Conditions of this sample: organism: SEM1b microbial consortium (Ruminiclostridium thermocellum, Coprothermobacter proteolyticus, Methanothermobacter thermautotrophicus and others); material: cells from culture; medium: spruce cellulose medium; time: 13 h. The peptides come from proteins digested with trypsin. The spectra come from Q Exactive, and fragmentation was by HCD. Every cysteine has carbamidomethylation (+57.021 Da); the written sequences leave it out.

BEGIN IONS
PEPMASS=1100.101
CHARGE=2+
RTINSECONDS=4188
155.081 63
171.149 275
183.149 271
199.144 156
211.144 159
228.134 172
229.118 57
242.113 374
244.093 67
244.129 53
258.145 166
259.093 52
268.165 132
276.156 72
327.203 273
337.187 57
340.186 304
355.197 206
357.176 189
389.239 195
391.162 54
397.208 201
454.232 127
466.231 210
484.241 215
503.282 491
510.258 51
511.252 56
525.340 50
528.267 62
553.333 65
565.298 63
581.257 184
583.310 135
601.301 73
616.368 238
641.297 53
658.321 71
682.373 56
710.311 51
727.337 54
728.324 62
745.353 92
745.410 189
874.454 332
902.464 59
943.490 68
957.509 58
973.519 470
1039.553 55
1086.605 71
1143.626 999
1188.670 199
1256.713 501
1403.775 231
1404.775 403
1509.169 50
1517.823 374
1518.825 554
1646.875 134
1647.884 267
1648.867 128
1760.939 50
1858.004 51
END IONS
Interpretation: VVSGPLENFIGIVEEINLEK
Estimated confidence: near certain
Calculated monoisotopic mass: 2198.1835 Da
Bonds covered: 15 of 19
Species: Acetivibrio thermocellus
Order not shown by the fragments: G4-L6, E19-K20
Peak annotations: 155.08 = GP internal; 171.15 = a2; 183.15 = PL-CO internal; 199.14 = b2; 211.14 = PL internal; 228.13 = IN internal; 229.12 = VE internal; 242.11 = SGP internal; 244.09 = EN internal; 244.13 = VSG internal; 258.15 = y2-H2O; 259.09 = EE internal; 268.17 = b3-H2O; 276.16 = y2; 340.19 = PLE internal; 355.20 = SGPL internal; 357.18 = LEN internal; 389.24 = y3; 391.16 = ENF internal; 397.21 = GPLE internal; 454.23 = PLEN internal; 503.28 = y4; 525.34 = a6; 553.33 = b6; 601.30 = PLENF internal; 616.37 = y5; 682.37 = b7; 745.41 = y6; 874.45 = y7; 943.49 = b9; 957.51 = y17++; 973.52 = y8; 1039.55 = b10-NH3; 1086.61 = y9; 1143.63 = y10; 1256.71 = y11; 1403.78 = y12; 1517.82 = y13; 1518.83 = y13 isotope; 1646.88 = y14